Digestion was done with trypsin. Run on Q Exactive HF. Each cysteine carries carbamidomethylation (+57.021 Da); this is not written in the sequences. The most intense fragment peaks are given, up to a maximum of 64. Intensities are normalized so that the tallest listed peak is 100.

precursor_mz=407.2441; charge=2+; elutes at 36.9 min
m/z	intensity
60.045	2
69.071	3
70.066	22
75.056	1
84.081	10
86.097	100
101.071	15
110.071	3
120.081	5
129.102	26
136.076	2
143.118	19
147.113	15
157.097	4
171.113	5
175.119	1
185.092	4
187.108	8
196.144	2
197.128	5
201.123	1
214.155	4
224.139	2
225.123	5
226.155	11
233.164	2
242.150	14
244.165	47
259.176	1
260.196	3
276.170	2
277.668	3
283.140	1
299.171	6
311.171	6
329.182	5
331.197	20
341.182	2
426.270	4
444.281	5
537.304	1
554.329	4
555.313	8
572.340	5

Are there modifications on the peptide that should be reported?
No modification to report.

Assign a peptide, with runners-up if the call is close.
AGIQLSPK (prob. 0.98)

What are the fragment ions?
60.05 → S immonium
70.07 → P immonium
84.08 → K-NH3 immonium
86.10 → L/I immonium
101.07 → a(2)
129.10 → y(1)-H2O
143.12 → internal GI-CO
147.11 → y(1)
157.10 → internal SP-CO
171.11 → internal GI
185.09 → internal SP
201.12 → internal LS
214.16 → a(3)
224.14 → b(3)-H2O
226.16 → y(2)-H2O
242.15 → b(3)
244.17 → y(2)
277.67 → y(5)-H2O++
299.17 → internal GIQ
311.17 → internal QLS-H2O
329.18 → internal QLS
331.20 → y(3)
426.27 → y(4)-H2O
444.28 → y(4)
554.33 → y(5)-H2O
555.31 → y(5)-NH3
572.34 → y(5)

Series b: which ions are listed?
b3.